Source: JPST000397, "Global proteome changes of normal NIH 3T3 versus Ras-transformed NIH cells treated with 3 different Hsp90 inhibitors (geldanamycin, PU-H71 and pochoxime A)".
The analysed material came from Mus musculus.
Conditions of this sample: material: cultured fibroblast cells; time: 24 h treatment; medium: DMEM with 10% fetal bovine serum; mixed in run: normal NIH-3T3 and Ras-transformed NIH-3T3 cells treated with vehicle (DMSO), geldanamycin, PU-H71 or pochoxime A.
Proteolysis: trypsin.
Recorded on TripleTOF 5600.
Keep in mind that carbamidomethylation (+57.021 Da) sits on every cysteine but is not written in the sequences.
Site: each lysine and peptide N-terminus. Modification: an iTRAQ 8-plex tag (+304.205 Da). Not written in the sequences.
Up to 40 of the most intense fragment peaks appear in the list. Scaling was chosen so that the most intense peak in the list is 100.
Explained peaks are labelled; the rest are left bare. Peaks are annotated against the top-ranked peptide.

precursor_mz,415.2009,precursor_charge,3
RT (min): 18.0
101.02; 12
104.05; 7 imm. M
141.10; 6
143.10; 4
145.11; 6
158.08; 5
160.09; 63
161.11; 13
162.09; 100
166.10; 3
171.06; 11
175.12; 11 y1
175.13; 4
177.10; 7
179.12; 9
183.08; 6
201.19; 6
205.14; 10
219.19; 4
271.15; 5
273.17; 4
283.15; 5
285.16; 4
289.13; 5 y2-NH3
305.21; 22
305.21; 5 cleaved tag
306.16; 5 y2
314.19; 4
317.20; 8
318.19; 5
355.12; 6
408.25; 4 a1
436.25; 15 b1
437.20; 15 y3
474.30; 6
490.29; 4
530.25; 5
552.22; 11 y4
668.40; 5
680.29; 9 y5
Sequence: MQQDMMR - very strong
PTMs: only the fixed ones; Molecular formula: C42[13C]7H86N15[15N]O15S3; Theoretical neutral mass: 1242.5826 Da; Error: -1.4 ppm; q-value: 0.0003; From protein: Collectin-12 (Colec12, Q8K4Q8); Taxon: Mus musculus